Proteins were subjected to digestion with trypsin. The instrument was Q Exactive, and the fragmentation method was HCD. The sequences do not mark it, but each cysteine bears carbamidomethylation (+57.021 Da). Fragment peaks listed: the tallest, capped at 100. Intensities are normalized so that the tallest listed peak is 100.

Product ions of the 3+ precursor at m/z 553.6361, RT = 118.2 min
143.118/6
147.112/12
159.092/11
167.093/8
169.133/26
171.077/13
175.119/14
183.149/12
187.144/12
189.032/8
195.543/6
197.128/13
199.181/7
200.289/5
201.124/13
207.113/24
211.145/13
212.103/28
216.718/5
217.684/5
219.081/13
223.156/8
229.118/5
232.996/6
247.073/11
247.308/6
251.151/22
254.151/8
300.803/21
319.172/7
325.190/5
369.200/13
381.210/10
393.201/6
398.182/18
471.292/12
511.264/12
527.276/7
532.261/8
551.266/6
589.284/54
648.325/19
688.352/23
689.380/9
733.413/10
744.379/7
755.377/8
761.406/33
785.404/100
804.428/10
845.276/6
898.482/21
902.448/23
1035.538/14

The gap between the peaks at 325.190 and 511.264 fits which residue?
It works out to 186.074, which fits tryptophan (W) (residue mass 186.079).

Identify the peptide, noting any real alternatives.
LPNWLHLPVGYHGR - 0.99

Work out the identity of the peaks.
175.12 y1 | 369.20 y3 | 532.26 y4 | 589.28 y5 | 688.35 y6 | 785.40 y7 | 393.20 y7 2+ | 898.48 y8 | 1035.54 y9 | 211.15 b2 | 325.19 b3 | 511.26 b4 | 761.41 b6 | 381.21 b6 2+ | 744.38 b6-NH3 | 183.15 a2 | 733.41 a6 | 169.13 int(PV-CO) | 197.13 int(PV) | 212.10 int(PN) | 223.16 int(LH-CO) | 251.15 int(LH) | 254.15 int(PVG) | 398.18 int(PNW) | 648.33 int(PNWLH) | 159.09 W immonium

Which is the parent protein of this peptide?
Fumarylacetoacetase (Fah, P25093), residues 149 to 162.

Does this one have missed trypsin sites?
Zero.

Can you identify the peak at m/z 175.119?
m/z 175.119 is y1: the last residue (R), charge 1+.